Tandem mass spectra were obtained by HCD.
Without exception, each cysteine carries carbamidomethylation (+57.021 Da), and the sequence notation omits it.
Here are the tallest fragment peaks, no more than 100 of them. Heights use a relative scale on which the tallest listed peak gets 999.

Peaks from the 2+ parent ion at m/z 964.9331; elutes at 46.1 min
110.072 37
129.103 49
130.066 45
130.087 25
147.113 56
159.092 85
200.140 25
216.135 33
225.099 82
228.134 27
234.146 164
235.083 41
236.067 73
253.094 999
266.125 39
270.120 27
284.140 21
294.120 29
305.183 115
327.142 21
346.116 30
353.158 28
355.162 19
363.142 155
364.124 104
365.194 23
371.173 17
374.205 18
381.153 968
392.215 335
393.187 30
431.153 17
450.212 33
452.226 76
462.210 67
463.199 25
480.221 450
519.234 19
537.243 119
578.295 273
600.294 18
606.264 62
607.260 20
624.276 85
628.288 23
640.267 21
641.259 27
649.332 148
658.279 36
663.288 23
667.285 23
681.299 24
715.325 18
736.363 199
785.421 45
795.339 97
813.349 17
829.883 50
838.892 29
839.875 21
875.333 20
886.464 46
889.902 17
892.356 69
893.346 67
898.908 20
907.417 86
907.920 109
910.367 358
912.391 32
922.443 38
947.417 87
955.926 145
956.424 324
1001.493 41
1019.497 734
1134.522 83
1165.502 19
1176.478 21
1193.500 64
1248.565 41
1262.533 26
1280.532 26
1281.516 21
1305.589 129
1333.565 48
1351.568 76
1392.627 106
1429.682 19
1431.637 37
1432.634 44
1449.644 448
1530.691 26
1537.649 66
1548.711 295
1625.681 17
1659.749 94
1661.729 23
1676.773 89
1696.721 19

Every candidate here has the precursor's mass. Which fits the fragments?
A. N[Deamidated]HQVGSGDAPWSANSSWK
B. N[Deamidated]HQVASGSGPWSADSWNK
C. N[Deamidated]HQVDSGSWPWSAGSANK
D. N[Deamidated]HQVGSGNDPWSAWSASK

N[Deamidated]HQVGSGNDPWSAWSASK, candidate D. Ion types: b and y; matched: 15 for A, 9 for B, 9 for C and 30 for D.

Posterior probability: 99%
Fragment ions: 110.072 imm. H, 129.103 y(1)-H2O, 130.087 y(1)-NH3, 147.113 y(1), 159.092 imm. W, 200.140 internal-QV-CO, 216.135 y(2)-H2O, 225.099 a(2), 228.134 internal-QV, 234.146 y(2), 235.083 b(2)-H2O, 236.067 b(2)-NH3, 253.094 b(2), 266.125 internal-HQ, 284.140 internal-PW, 305.183 y(3), 353.158 a(3), 363.142 b(3)-H2O, 364.124 b(3)-NH3, 365.194 internal-HQV, 371.173 internal-PWS, 374.205 y(4)-H2O, 381.153 b(3), 392.215 y(4), 452.226 a(4), 462.210 b(4)-H2O, 463.199 b(4)-NH3, 480.221 b(4), 519.234 b(5)-H2O, 537.243 b(5), 578.295 y(5), 606.264 b(6)-H2O, 624.276 b(6), 628.288 internal-PWSAW, 649.332 y(6), 663.288 b(7)-H2O, 667.285 b(13)-H2O^2, 681.299 b(7), 715.325 internal-PWSAWS, 736.363 y(7), 795.339 b(8), 829.883 y(16)-H2O^2, 838.892 y(16)^2, 892.356 b(9)-H2O, 893.346 b(9)-NH3, 898.908 y(17)-NH3^2, 907.417 y(17)^2, 907.920 y(17)^2 isotope, 910.367 b(9), 922.443 y(8), 955.926 parent-H2O^2, 956.424 parent-NH3^2, 1001.493 y(9)-H2O, 1019.497 y(9), 1134.522 y(10), 1165.502 a(11), 1176.478 b(11)-NH3, 1193.500 b(11), 1248.565 y(11), 1262.533 b(12)-H2O, 1280.532 b(12), 1305.589 y(12), 1333.565 b(13)-H2O, 1351.568 b(13), 1392.627 y(13), 1431.637 y(14)-H2O, 1432.634 y(14)-H2O isotope, 1449.644 y(14), 1530.691 y(15)-H2O, 1537.649 b(14), 1548.711 y(15), 1659.749 y(16)-NH3, 1676.773 y(16)